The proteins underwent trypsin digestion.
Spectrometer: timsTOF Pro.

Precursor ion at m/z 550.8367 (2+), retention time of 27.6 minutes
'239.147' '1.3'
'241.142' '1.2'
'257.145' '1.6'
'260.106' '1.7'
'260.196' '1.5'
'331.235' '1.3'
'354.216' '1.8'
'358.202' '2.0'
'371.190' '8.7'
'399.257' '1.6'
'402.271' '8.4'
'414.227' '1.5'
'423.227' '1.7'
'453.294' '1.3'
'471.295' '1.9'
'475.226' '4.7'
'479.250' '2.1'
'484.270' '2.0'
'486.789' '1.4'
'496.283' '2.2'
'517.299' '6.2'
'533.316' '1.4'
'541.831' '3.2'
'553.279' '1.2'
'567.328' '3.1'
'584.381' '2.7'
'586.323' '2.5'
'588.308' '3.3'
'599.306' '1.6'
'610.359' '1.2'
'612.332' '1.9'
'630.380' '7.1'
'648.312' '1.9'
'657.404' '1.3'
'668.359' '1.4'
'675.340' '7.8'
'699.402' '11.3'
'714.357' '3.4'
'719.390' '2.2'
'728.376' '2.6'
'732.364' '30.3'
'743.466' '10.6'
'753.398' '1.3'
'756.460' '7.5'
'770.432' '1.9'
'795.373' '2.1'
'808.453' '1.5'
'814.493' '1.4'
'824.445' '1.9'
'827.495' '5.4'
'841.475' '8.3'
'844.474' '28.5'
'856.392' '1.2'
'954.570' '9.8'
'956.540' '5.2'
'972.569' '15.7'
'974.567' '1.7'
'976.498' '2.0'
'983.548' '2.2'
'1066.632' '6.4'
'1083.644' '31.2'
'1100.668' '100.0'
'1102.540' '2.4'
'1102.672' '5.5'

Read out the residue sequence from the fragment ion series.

Taking the precursor at m/z 550.8367 with its charge of 2+, we get a neutral mass of 1099.659 Da.

We read the y series from the C-terminus, starting from water plus a proton (19.018):
y2 260.196: +241.178 = a gap that fits K + L/I (order open)
y3 331.235: +71.039 = A
y4 402.271: +71.036 = A
y5 517.299: +115.028 = D
y6 630.380: +113.081 = L/I
y7 743.466: +113.086 = L/I
y9 972.569: +229.103 = a gap that fits Q + T (order open)
Subtracting the last y ion from MH+: 128.10 = K

b ions read from the N-terminal end; the starting point is a proton (1.007):
b? 471.295: +470.288 = residues left unassigned
b? 584.381: +113.086 = L/I
b? 699.402: +115.021 = D
b? 770.432: +71.030 = A
b? 841.475: +71.043 = A
b? 954.570: +113.095 = L/I
From the final b ion to the full peptide (MH+, water subtracted): 128.09 = K

That gives K[gap 229.103]LLDAALK; these steps do not settle the rest. Each L may be isoleucine.

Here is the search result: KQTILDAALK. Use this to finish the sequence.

QT accounts for the 229.103 gap (calc. 229.106).
Whole peptide: calculated 1099.660 Da, measured 1099.659.

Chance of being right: 99%
Peak labels:
  260.196 y2+
  331.235 y3+
  402.271 y4+
  517.299 y5+
  630.380 y6+
  743.466 y7+
  972.569 y9+
  486.789 y9++
  471.295 b4+
  584.381 b5+
  699.402 b6+
  770.432 b7+
  841.475 b8+
  954.570 b9+
  827.495 y8-NH3+
  239.147 b2-H2O+
  824.445 b8-NH3+
  541.831 precursor-H2O++
  1100.668 precursor+
  371.190 internal LDAA